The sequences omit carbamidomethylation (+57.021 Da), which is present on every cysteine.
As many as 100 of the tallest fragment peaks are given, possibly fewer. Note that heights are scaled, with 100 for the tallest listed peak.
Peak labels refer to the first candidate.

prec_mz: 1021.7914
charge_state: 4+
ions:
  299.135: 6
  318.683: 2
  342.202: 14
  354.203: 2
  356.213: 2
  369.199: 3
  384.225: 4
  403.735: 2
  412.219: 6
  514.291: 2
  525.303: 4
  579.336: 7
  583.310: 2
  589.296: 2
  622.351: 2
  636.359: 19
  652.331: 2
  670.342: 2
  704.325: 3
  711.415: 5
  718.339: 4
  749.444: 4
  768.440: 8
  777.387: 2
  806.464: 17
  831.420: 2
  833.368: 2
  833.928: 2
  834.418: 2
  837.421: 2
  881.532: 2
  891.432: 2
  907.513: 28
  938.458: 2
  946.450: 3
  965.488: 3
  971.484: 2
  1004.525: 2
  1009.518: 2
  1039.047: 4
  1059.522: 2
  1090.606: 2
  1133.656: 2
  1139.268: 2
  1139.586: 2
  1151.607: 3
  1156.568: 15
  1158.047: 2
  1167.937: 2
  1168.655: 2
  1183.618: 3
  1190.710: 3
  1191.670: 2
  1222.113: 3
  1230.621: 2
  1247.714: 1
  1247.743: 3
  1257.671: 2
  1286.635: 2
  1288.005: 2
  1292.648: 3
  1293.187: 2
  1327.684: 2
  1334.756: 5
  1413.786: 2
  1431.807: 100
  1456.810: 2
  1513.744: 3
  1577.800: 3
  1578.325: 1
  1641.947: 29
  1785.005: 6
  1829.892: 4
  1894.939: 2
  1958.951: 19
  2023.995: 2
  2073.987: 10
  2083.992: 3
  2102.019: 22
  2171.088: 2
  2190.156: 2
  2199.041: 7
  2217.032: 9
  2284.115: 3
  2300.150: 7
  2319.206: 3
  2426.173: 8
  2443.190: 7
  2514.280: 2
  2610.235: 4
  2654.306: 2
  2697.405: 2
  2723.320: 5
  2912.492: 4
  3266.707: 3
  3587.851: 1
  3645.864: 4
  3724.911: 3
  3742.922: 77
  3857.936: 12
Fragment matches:
y3	369.199
y5	579.336
y6	636.359
y6^2+	318.683
y7	749.444
y8	806.464
y8^2+	403.735
y9	907.513
y11	1133.656
y12	1190.710
y13	1247.714
y14	1334.756
y15	1431.807
y17	1641.947
y18	1785.005
y20^2+	1039.047
y21	2190.156
y22	2319.206
y26	2697.405
y28	2912.492
y30^2+	1577.800
y33^3+	1167.937
y35	3645.864
y36	3742.922
y37	3857.936
b3	342.202
b6	583.310
b7	670.342
b10	1059.522
b18	1894.939
b19^2+	1004.525
b20	2171.088
b21	2300.150
b22	2443.190
b22^2+	1222.113
y15-H2O	1413.786
y22-NH3^2+	1151.607
y36-H2O	3724.911
b7-H2O	652.331
b22-NH3	2426.173
int PSGG	299.135
int E(+14.02)PL	354.203
int PSGGI	412.219
int PSGGII	525.303
int PGSSFL	589.296
Putative IDs:
1) LLDPGSSFLELSQLAGHELYEE(+14.02)PLPSGGIITGIGPIHGR (0.85)
Mods: methylation on E22
Calculated monoisotopic mass: 4083.1317 Da
Error: +1.2 ppm
Explained intensity: 67%
Source protein: Methylcrotonoyl-CoA carboxylase beta chain, mitochondrial (MCCB, Q9LDD8)
Organism: Arabidopsis thaliana

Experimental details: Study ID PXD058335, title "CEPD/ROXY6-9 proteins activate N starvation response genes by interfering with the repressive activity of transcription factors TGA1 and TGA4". Sample from Arabidopsis thaliana. Proteolysis was carried out with trypsin. Instrument for these spectra: Q Exactive HF. Fragment m/z values are singly charged equivalents where a charge could be assigned, and as recorded otherwise.